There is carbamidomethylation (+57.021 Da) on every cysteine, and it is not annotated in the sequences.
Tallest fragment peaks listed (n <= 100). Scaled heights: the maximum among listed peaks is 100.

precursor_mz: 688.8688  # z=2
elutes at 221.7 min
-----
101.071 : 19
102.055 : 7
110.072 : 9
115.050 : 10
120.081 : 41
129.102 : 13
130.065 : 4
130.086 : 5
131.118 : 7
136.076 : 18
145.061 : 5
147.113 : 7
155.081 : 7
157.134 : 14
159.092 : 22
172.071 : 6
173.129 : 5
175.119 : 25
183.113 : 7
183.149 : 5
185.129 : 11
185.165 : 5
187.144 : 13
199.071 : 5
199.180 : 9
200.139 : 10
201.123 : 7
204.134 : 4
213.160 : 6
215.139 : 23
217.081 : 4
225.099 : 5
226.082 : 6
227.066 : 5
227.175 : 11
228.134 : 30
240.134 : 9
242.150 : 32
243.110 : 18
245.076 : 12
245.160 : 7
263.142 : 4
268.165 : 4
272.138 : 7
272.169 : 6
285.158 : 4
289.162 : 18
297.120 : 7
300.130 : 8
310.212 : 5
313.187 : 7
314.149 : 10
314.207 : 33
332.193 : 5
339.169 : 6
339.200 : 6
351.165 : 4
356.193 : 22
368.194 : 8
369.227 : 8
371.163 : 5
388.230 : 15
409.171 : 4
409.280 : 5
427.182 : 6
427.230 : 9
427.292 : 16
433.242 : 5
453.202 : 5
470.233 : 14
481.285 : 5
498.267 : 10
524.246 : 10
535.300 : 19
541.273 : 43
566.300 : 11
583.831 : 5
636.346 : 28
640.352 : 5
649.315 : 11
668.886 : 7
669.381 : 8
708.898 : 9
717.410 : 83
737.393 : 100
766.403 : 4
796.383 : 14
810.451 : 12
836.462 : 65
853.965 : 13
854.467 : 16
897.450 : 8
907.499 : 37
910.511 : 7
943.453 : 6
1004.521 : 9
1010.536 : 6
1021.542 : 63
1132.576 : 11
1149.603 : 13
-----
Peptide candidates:
1. [Carbamyl]-ALQNAVTTFVNR (prob. 0.99)
Modifications: carbamylation on the N-terminus
Chemical formula: C59H97N19O19
Error: +1.6 ppm
Backbone bonds with an ion: 11 of 11
Taxon: Homo sapiens
Precursor neutral mass: 1375.723 Da
Stretches of unproven order: none
Peak assignments: 101.071 [imm Q], 115.050 [b1], 120.081 [imm F], 173.129 [int. VT-CO], 175.119 [y1], 183.113 [int. VT-H2O], 200.139 [a2], 201.123 [int. VT], 228.134 [b2], 242.150 [int. LQ], 243.110 [int. QN], 272.138 [y2-NH3], 285.158 [int. NAV], 289.162 [y2], 314.149 [int. QNA], 339.169 [b3-NH3], 356.193 [b3], 388.230 [y3], 427.230 [int. LQNA], 470.233 [b4], 524.246 [b5-NH3], 535.300 [y4], 541.273 [b5], 566.300 [y10-H2O++], 636.346 [y5], 737.393 [y6], 836.462 [y7], 907.499 [y8], 1004.521 [y9-NH3], 1021.542 [y9], 1132.576 [y10-NH3], 1149.603 [y10]

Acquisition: Sample: Homo sapiens. The sample: material: cell line; strain: KURAMOCHI. The protein sample was treated with trypsin for digestion. MS2 fragmentation method: HCD.